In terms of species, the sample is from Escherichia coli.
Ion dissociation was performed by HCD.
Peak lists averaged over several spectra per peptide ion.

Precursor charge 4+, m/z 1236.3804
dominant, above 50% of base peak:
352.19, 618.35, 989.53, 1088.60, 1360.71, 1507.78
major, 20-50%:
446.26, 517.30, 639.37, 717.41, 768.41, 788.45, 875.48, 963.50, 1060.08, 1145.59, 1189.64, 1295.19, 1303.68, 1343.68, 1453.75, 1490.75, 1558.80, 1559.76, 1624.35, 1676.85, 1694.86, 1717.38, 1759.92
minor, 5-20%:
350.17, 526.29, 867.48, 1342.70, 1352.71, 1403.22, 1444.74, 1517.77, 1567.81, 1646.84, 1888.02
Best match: LDPVTLEVTQAIHNDLKPFGATIN[Deamidated]N[Deamidated]TTQ[Deamidated]TLWFGNTVNSAVTAIDAK 45%; LDPVTLEVTQAIHNDLKPFGATIN[Deamidated]N[Deamidated]TTQTLWFGN[Deamidated]TVNSAVTAIDAK 40%; LDPVTLEVTQAIHN[Deamidated]DLKPFGATIN[Deamidated]N[Deamidated]TTQTLWFGNTVNSAVTAIDAK 15%
The peaks do not settle the modification site.
Protein match: Uncharacterized protein YncE (yncE, P76116)
Protein positions: 74-119
Peak assignments, taking the likeliest candidate: 446.26 y4 | 517.30 y5 | 526.29 b5 | 618.35 y6 | 639.37 b6 | 717.41 y7 | 768.41 b7 | 788.45 y8 | 867.48 b8 | 875.48 y9 | 989.53 y10 | 1088.60 y11 | 1189.64 y12 | 1295.19 b24^2 | 1303.68 y13 | 1342.70 y14-H2O | 1343.68 y14-NH3 | 1360.71 y14 | 1403.22 b26^2 | 1444.74 b27-H2O^2 | 1453.75 b27^2 | 1490.75 y15-NH3 | 1507.78 y15 | 1646.84 b15 | 1759.92 b16 | 1888.02 b17